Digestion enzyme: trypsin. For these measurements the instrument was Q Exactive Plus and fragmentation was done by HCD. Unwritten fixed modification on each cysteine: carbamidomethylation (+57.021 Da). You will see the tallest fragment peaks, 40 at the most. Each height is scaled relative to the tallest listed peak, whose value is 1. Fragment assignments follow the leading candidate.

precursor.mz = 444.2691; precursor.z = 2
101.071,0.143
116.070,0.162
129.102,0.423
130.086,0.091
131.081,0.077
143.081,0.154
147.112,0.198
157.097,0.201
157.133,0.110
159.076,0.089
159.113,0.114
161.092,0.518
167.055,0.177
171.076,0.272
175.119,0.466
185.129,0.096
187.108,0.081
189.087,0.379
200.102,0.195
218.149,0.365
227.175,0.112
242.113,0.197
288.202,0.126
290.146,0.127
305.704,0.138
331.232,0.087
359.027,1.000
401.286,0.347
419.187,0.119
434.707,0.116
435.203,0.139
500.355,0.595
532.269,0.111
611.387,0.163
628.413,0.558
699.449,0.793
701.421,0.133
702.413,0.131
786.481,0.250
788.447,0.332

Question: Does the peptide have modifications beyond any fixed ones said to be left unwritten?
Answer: No, none to report.

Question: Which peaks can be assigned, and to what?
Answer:
* 175.12 = y1+ +R
* 288.20 = y2+ +L
* 401.29 = y3+ +I
* 500.36 = y4+ +V
* 628.41 = y5+ +Q
* 699.45 = y6+ +A
* 786.48 = y7+ +S
* 189.09 = b2+ +TS
* 611.39 = y5-NH3+
* 171.08 = b2-H2O+
* 242.11 = b3-H2O+
* 161.09 = a2+
* 131.08 = internal-SA-CO
* 159.08 = internal-SA
* 200.10 = internal-AQ
* 227.18 = internal-IL
* 101.07 = Imm-Q

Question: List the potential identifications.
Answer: TSAQVILR
How sure: 0.99
Other candidates: nothing close

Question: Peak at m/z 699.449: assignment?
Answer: That peak, m/z 699.449, is y6+: the last 6 residues (AQVILR), charge 1+.

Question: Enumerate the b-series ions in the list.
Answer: b2.

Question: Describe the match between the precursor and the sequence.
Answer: Theory gives m/z 444.2691; the error is then 0.0 ppm.

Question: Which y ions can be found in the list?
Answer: y1, y2, y3, y4, y5, y6 and y7.